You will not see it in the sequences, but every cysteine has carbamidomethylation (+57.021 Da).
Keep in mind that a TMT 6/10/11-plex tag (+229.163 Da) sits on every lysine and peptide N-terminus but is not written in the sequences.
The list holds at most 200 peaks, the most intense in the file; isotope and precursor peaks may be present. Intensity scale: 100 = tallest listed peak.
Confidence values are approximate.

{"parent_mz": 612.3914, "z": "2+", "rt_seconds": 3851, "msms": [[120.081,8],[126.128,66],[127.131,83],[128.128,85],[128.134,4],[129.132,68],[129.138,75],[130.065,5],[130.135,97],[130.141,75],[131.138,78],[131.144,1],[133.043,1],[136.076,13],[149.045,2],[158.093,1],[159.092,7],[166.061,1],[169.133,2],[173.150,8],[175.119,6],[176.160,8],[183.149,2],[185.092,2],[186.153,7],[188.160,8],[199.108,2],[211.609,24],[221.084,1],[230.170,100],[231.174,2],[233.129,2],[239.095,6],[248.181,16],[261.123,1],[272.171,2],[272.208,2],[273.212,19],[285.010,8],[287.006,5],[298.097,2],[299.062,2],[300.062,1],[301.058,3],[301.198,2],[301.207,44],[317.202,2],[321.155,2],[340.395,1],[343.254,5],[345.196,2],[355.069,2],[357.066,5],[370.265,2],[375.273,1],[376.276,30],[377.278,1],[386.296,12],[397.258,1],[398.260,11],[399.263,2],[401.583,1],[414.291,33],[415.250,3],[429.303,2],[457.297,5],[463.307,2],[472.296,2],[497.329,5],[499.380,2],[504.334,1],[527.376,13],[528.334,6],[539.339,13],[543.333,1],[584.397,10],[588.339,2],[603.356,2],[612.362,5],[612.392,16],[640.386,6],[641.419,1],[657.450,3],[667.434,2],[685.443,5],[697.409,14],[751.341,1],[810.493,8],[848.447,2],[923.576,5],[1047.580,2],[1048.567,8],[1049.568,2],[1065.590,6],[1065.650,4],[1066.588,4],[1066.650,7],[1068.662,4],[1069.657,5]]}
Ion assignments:
126.128: reporter
127.131: reporter
128.128: reporter
128.134: reporter
129.132: reporter
129.138: reporter
130.135: reporter
130.141: reporter
131.138: reporter
131.144: reporter
136.076: immonium Y
230.170: cleaved tag
231.174: cleaved tag+i
273.212: a1
301.207: b1
376.276: y1
377.278: y1+i
386.296: a2
414.291: b2
499.380: a3
527.376: b3
539.339: y2
584.397: b4
612.392: p²⁺
640.386: y3
657.450: a5
667.434: b5-H2O
685.443: b5
697.409: y4
810.493: y5
923.576: y6
Match: ALLGTYK (0.99)
Theoretical neutral mass: 1222.7691 Da
Cleavages seen: 6 of 6

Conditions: The sample analysed here came from Mus musculus. Sample conditions: material: liver. Proteolysis was carried out with trypsin. The mass spectrometer used for acquisition was Q Exactive HF.